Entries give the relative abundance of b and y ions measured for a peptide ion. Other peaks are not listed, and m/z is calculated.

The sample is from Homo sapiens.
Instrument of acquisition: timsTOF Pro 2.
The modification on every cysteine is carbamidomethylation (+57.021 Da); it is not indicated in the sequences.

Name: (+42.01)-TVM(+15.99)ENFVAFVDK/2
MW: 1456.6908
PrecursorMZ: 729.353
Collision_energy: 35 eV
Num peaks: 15
262.140 57 y2+
361.208 16 y3+
390.169 58 b3+
508.277 67 y4+
519.212 39 b4+
579.314 34 y5+
633.255 35 b5+
678.382 86 y6+
780.323 25 b6+
825.451 100 y7+
879.392 28 b7+
939.493 43 y8+
950.429 29 b8+
1068.536 52 y9+
1097.497 27 b9+

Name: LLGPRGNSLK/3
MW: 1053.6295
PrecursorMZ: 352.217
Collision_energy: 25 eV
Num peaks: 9
386.227 14 y7++
398.227 63 b8++
414.738 71 y8++
461.272 35 y4+
471.280 76 y9++
518.293 47 y5+
771.447 21 y7+
795.447 100 b8+
828.469 46 y8+

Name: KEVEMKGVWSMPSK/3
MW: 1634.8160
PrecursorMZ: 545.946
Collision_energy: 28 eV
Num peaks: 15
357.213 59 b3+
510.271 97 y9++
549.270 59 y5+
575.791 76 y10++
617.296 99 b5+
640.312 67 y11++
689.846 20 y12++
735.349 100 y6+
745.363 64 b13++
745.391 71 b6+
754.368 86 y13++
802.413 21 b7+
891.439 30 y8+
901.481 34 b8+
1305.633 52 b11+

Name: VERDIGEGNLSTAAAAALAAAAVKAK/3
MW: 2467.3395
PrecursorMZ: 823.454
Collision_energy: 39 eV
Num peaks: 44
346.245 26 y3+
385.219 34 b3+
445.313 37 y4+
457.295 54 y10++
485.733 45 b9++
492.814 46 y11++
500.246 24 b4+
516.350 36 y5+
528.332 50 y12++
542.275 43 b10++
563.851 38 y13++
585.791 100 b11++
587.388 24 y6+
613.330 21 b5+
636.315 51 b12++
649.893 34 y15++
658.425 64 y7+
670.352 28 b6+
671.833 52 b13++
693.409 51 y16++
707.352 29 b14++
729.462 100 y8+
742.871 29 b15++
778.389 41 b16++
799.394 10 b7+
813.908 39 b17++
842.546 31 y9+
856.416 32 b8+
870.450 18 b18++
900.005 32 y20++
905.968 44 b19++
913.583 26 y10+
928.515 32 y21++
941.487 30 b20++
970.459 11 b9+
984.620 59 y11+
1055.657 26 y12+
1083.543 22 b10+
1126.694 29 y13+
1170.575 14 b11+
1197.731 14 y14+
1298.779 22 y15+
1342.660 24 b13+
1484.734 18 b15+

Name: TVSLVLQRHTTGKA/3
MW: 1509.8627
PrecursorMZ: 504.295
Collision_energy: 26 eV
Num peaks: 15
288.155 18 b3+
376.219 13 y4+
449.746 47 y8++
477.267 46 y5+
500.308 20 b5+
506.288 62 y9++
555.823 16 y10++
612.365 15 y11++
647.367 42 b12++
655.881 100 y12++
705.415 34 y13++
770.427 37 y7+
898.485 33 y8+
1011.569 17 y9+
1110.638 19 y10+

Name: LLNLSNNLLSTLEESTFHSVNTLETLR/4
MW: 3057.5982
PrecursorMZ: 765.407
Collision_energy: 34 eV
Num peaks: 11
585.317 56 y10++
655.377 46 b6+
769.420 46 b7+
846.468 38 y7+
882.504 29 b8+
938.476 100 y16++
945.536 17 y8+
995.588 11 b9+
1032.516 37 y18++
1089.058 91 y19++
1145.600 65 y20++

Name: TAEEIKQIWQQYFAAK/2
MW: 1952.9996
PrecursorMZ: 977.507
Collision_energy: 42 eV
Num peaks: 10
431.177 100 b4+
544.261 47 b5+
672.356 34 b6+
800.415 48 b7+
855.436 30 y7+
913.499 37 b8+
1041.515 77 y8+
1154.599 34 y9+
1282.658 20 y10+
1410.753 54 y11+

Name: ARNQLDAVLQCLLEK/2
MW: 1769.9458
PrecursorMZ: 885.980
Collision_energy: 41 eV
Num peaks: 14
342.188 80 b3+
389.239 33 y3+
662.354 100 y5+
698.358 59 b6+
769.395 52 b7+
790.413 40 y6+
868.464 55 b8+
903.497 8 y7+
981.548 46 b9+
1002.565 46 y8+
1073.602 47 y9+
1269.637 8 b11+
1382.721 52 b12+
1624.848 16 b14+

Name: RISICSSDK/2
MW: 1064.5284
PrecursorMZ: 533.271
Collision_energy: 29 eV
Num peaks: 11
262.140 79 y2+
349.172 72 y3+
436.204 100 y4+
470.309 82 b4+
596.234 63 y5+
709.319 56 y6+
717.371 54 b6+
796.351 93 y7+
804.403 51 b7+
909.435 56 y8+
919.430 57 b8+

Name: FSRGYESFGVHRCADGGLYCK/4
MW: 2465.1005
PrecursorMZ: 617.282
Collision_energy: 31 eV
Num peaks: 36
235.108 29 b2+
292.149 41 y4++
307.143 47 y2+
349.171 38 y6++
370.672 25 b6++
391.209 17 b3+
414.188 61 b7++
448.230 25 b4+
470.207 52 y3+
516.233 37 b9++
565.767 25 b10++
583.291 20 y4+
600.268 61 y10++
611.294 42 b5+
668.798 100 y11++
697.334 24 y6+
712.347 33 b12++
718.332 42 y12++
740.336 32 b6+
746.843 94 y13++
812.361 41 y7+
820.377 41 y14++
827.368 30 b7+
863.893 33 y15++
883.398 31 y8+
885.394 37 b15++
913.905 24 b16++
928.414 28 y16++
942.416 25 b17++
974.437 31 b8+
998.958 35 b18++
1031.458 21 b9+
1080.489 24 b19++
1130.526 20 b10+
1199.530 13 y10+
1336.589 13 y11+

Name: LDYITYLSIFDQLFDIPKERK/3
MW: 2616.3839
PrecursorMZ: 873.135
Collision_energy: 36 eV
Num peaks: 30
229.118 13 b2+
329.206 18 y5++
392.182 55 b3+
432.257 9 y3+
505.266 34 b4+
516.795 12 y8++
560.352 2 y4+
573.338 10 y9++
606.313 37 b5+
657.404 14 y5+
694.880 15 y11++
768.414 11 y12++
769.377 15 b6+
770.488 6 y6+
824.956 12 y13++
868.473 35 y14++
882.461 8 b7+
925.015 47 y15++
969.493 7 b8+
1006.546 39 y16++
1032.584 9 y8+
1057.070 100 y17++
1113.612 13 y18++
1145.668 7 y9+
1195.144 8 y19++
1229.645 3 b10+
1252.657 8 y20++
1273.726 1 y10+
1388.753 4 y11+
1535.822 2 y12+

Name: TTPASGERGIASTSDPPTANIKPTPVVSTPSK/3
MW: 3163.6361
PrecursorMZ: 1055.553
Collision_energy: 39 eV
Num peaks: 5
627.377 54 y12++
867.493 100 y17++
1012.567 17 y10+
1367.789 29 y13+
1431.671 14 b15+